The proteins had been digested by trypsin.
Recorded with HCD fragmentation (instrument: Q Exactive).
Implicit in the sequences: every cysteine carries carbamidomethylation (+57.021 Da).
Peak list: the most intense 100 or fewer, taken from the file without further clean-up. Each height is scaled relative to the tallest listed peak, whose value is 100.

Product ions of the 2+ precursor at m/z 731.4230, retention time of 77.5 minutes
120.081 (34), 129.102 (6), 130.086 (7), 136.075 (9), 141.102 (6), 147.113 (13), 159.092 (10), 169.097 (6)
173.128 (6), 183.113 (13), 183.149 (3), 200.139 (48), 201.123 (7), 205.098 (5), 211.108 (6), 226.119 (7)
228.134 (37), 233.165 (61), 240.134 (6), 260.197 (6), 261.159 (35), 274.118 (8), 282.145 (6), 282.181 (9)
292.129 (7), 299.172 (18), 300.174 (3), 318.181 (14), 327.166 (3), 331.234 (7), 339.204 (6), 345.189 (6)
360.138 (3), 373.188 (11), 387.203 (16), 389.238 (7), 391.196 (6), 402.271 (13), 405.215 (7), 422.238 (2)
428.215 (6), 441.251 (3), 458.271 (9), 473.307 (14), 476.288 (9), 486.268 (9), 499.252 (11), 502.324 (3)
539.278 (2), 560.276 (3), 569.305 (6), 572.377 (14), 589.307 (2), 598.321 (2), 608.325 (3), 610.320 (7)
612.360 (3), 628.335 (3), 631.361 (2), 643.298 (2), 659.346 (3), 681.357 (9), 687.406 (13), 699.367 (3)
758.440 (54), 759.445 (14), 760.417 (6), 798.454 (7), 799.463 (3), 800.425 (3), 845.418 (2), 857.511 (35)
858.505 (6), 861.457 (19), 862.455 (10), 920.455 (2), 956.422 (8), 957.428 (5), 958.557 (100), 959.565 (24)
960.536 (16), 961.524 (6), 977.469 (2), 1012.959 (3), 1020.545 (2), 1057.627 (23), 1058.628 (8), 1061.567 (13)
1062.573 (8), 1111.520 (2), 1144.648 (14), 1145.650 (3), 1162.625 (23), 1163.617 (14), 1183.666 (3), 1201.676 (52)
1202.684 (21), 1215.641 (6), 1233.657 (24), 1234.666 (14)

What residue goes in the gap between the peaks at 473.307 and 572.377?
The separation is 99.070, consistent with valine (V) at residue mass 99.068.

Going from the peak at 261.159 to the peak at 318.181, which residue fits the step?
The spacing of 57.022 matches glycine (G), whose residue mass is 57.021.

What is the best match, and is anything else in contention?
LFGSVTVADVAAAIK
Certainty: strong

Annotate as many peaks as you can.
958.557 -> y10; 233.165 -> a2; 758.440 -> y8; 1201.676 -> y13; 261.159 -> b2; 857.511 -> y9; 120.081 -> F immonium; 959.565 -> y10 13C; 1057.627 -> y11; 1202.684 -> y13 13C; 387.203 -> b4-H2O; 759.445 -> y8 13C; 572.377 -> y6; 473.307 -> y5; 1144.648 -> y12; 318.181 -> b3; 147.113 -> y1; 687.406 -> y7; 183.113 -> internal VT-H2O; 402.271 -> y4; 486.268 -> b5-H2O; 274.118 -> internal FGS-H2O; 1058.628 -> y11 13C; 292.129 -> internal FGS; 201.123 -> internal VT; 331.234 -> y3; 405.215 -> b4; 130.086 -> y1-NH3; 129.102 -> y1-H2O; 173.128 -> internal VT-CO; 260.197 -> y2; 391.196 -> internal FGSV; 205.098 -> internal FG; 1183.666 -> y13-H2O; 1145.650 -> y12 13C

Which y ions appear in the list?
y1, y2, y3, y4, y5, y6, y7, y8, y9, y10, y11, y12 and y13.

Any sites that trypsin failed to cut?
Missed cleavages: none.